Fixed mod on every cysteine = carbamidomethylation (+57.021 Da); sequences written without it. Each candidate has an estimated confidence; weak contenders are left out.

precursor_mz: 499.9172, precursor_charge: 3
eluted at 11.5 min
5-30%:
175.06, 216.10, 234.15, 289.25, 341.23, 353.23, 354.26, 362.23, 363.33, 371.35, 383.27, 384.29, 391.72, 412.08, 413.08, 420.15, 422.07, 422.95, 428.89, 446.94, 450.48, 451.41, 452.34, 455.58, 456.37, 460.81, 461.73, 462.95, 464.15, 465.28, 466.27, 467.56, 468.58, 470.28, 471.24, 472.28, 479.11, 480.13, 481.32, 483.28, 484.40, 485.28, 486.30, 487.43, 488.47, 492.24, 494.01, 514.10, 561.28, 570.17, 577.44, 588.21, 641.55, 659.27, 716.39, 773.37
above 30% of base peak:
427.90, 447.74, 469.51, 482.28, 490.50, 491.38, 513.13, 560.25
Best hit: TDKHNEGGVGNTLR, near certain
Elemental formula: C60H100N22O23 | Theoretical neutral mass: 1496.7332 Da | Precursor mass error: -2.3 ppm | Explained intensity: 40% | Precursor neutral mass: 1496.730 Da
Assigned peaks:
y1: 175.06
b6++: 363.33
b7++: 391.72
b8++: 420.15
y12+++: 427.90
b4-H2O: 464.15
b9++: 469.51
b4: 482.28
b4 iso1: 483.28
y4-H2O: 485.28
parent-H2O+++: 494.01
y5: 560.25
y5 iso1: 561.28
y11++: 577.44
y12++: 641.55
y6: 659.27
y7: 716.39
y8: 773.37

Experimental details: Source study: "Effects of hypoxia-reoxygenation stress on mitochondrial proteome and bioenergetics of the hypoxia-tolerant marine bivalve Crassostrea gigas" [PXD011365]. The sample was taken from Magallana gigas. Sample conditions: material: gill mitochondria; extract: phosphoprotein-enriched mitochondrial proteins. The proteins had been digested by trypsin. Frag. method: CID. Low-resolution MS/MS; allow 0.5 m/z on fragment masses.